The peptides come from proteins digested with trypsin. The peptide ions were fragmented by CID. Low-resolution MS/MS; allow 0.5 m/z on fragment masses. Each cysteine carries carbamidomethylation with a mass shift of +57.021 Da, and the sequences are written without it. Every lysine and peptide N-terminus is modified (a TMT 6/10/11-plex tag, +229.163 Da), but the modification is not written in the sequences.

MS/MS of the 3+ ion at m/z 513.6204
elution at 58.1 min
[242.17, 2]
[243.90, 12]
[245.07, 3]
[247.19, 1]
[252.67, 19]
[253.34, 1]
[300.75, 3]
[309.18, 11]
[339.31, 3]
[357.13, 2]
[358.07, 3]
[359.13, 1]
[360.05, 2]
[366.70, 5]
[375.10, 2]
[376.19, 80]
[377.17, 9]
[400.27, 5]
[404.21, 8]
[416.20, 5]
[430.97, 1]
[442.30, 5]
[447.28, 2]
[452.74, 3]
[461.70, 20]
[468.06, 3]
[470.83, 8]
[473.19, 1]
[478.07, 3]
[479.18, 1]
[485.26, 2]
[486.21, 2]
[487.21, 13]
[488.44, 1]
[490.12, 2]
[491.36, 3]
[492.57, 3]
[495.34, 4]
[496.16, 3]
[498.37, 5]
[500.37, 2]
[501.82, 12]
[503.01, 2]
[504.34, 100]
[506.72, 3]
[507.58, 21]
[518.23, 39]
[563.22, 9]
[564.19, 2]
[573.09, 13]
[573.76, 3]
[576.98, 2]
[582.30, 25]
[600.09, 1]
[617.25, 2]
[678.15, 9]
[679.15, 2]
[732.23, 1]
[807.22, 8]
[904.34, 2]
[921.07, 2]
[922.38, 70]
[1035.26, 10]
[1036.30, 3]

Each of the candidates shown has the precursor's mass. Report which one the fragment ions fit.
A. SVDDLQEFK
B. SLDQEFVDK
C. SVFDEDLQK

Pick C, SVFDEDLQK.

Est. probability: 99%
Interpreted peaks: 376.19: y1 | 504.34: y2 | 252.67: y2++ | 617.25: y3 | 309.18: y3++ | 366.70: y4++ | 416.20: b2 | 563.22: b3 | 678.15: b4 | 807.22: b5 | 404.21: b5++ | 922.38: b6 | 461.70: b6++ | 1035.26: b7 | 518.23: b7++ | 582.30: b8++ | 487.21: y2-NH3 | 904.34: b6-H2O | 452.74: b6-H2O++ | 573.09: b8-H2O++ | 507.58: parent-H2O+++ | 377.17: y1 M+1 | 564.19: b3 M+1 | 679.15: b4 M+1 | 1036.30: b7 M+1